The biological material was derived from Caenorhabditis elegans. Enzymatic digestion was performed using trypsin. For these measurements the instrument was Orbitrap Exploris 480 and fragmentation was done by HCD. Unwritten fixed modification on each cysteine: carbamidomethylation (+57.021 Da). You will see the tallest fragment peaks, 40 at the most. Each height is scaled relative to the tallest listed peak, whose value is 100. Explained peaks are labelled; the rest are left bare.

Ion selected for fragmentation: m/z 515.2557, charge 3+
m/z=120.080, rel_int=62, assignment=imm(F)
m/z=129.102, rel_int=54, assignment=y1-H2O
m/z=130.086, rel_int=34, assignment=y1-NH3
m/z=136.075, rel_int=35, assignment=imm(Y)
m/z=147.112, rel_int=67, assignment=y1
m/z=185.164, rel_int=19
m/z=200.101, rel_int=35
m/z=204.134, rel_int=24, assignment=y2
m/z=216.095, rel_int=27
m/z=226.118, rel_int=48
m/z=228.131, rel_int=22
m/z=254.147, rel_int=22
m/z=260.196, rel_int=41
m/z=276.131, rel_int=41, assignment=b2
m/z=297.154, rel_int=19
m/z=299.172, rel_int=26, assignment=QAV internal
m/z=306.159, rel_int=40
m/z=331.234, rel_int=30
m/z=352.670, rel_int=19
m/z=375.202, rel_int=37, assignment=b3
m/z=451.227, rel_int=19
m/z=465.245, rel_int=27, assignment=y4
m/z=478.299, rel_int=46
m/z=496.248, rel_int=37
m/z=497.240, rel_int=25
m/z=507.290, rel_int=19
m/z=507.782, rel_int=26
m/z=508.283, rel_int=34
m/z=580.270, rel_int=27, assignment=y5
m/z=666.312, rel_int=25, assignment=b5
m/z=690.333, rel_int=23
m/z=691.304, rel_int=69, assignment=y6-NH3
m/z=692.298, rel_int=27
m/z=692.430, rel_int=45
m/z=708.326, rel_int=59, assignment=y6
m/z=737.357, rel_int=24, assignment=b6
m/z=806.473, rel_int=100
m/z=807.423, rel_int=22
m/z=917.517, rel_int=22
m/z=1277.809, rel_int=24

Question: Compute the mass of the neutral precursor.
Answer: Neutral mass: 1542.745 Da; formula: (m/z − 1.00728) × 3.

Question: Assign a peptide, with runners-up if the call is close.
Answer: FQVYQAVQDFNGK
Estimated confidence: near certain, 99%